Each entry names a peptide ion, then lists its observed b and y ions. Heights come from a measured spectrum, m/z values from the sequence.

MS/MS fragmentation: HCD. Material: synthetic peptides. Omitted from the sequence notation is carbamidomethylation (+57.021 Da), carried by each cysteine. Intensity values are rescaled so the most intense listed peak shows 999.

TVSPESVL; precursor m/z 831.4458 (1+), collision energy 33
132.102	30	y1
201.123	220	b2
231.170	30	y2
288.155	210	b3
318.202	60	y3
385.208	330	b4
514.251	120	b5
544.298	999	y5
601.283	110	b6
631.330	250	y6
700.351	70	b7

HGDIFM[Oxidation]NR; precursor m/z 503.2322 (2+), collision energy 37
175.119	315	y1
195.088	999	b2
289.162	131	y2
310.115	631	b3
423.199	394	b4
436.197	79	y3
570.267	210	b5
583.266	158	y4
696.350	184	y5
811.377	158	y6
868.398	473	y7

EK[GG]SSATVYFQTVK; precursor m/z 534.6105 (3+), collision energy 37
147.113	460	y1
230.114	80	b3(2+)
246.181	190	y2
347.229	410	y3
372.188	170	b2
475.287	310	y4
617.289	170	b5
622.356	919	y5
718.337	230	b6
785.419	999	y6
817.405	90	b7
884.488	120	y7
985.535	40	y8

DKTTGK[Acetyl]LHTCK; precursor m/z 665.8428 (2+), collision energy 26
147.113	60	y1
244.129	350	b2
307.143	120	y2
345.177	100	b3
408.191	300	y3
446.225	80	b4
544.282	310	y9(2+)
545.250	230	y4
592.790	80	b10(2+)
608.329	999	y10(2+)
658.334	180	y5
786.436	110	b7
885.461	290	y7
923.495	320	b8
986.509	490	y8
1024.542	180	b9
1087.556	819	y9

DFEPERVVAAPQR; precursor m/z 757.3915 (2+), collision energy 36
175.119	300	y1
263.103	180	b2
392.145	30	b3
400.230	130	y3
448.775	180	y8(2+)
471.267	100	y4
542.305	160	y5
561.823	659	y10(2+)
626.344	40	y11(2+)
641.373	180	y6
699.878	999	y12(2+)
740.441	190	y7
774.342	50	b6
873.410	20	b7
972.479	40	b8
1043.516	110	b9
1114.553	210	b10
1339.664	40	b12